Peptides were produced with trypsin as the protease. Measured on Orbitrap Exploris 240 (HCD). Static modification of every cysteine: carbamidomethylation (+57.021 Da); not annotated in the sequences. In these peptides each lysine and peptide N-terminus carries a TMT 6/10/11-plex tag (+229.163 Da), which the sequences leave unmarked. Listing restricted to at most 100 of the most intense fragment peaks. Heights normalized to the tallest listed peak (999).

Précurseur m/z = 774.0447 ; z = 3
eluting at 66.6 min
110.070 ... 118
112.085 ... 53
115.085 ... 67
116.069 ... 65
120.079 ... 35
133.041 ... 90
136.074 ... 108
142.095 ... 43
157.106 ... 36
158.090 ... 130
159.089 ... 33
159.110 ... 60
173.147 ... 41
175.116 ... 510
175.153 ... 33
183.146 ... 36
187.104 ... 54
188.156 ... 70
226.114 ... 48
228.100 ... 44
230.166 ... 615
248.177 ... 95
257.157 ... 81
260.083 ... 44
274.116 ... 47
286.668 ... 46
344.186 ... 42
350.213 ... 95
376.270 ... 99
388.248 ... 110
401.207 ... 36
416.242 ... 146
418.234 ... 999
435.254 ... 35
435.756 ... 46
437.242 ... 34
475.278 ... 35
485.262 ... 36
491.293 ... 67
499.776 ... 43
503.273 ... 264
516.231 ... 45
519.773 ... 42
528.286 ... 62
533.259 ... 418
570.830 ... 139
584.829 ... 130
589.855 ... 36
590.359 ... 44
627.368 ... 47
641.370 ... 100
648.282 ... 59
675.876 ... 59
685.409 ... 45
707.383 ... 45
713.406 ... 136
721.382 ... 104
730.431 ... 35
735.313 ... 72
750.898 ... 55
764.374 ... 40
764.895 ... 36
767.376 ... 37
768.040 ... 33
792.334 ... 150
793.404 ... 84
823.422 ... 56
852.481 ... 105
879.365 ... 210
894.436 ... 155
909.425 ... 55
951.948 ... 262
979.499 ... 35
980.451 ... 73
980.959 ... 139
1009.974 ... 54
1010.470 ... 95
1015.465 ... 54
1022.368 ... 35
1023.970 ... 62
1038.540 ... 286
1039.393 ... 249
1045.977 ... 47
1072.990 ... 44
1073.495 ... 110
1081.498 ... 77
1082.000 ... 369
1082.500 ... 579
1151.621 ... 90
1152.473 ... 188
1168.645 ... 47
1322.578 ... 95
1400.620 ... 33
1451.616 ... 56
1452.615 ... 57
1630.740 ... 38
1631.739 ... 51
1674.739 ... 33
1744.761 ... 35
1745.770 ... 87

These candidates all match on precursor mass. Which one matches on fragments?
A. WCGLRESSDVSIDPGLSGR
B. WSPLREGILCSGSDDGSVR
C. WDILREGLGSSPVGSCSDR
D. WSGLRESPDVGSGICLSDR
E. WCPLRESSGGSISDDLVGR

B: WSPLREGILCSGSDDGSVR. Matched b and y ions per candidate: 2 for A, 22 for B, 2 for C, 5 for D and 2 for E.

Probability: 99%
Matched peaks:
y(1) 175.116
y(4) 418.234
y(5) 533.259
y(6) 648.282
y(7) 735.313
y(8) 792.334
y(9) 879.365
y(10) 1039.393
y(11) 1152.473
y(13) 1322.578
y(14) 1451.616
y(17) 2+ 909.425
b(1) 416.242
b(2) 503.273
b(4) 713.406
b(5) 2+ 435.254
b(6) 2+ 499.776
b(7) 2+ 528.286
b(8) 1168.645
b(8) 2+ 584.829
b(9) 2+ 641.370
b(10) 2+ 721.382
b(11) 2+ 764.895
b(12) 2+ 793.404
b(14) 2+ 894.436
b(15) 2+ 951.948
b(16) 2+ 980.451
b(17) 2+ 1023.970
y(1)-H2O 157.106
y(1)-NH3 158.090
y(2)-NH3 257.157
y(3)-NH3 344.186
y(4)-NH3 401.207
y(5)-NH3 516.231
y(10)-NH3 1022.368
b(2)-H2O 485.262
b(5)-NH3 852.481
b(7)-NH3 1038.540
b(7)-NH3 2+ 519.773
b(8)-NH3 1151.621
b(17)-NH3 2+ 1015.465
a(1) 388.248
a(2) 475.278
a(4) 685.409
precursor-H2O 3+ 768.040
int SV-CO 159.110
int SV 187.104
int GSD 260.083
int LC 274.116
imm. R-NH3 112.085
imm. C(cam) 133.041
imm. W 159.089
intact tag 230.166
b(16) 2+ isotope 980.959
y(14) isotope 1452.615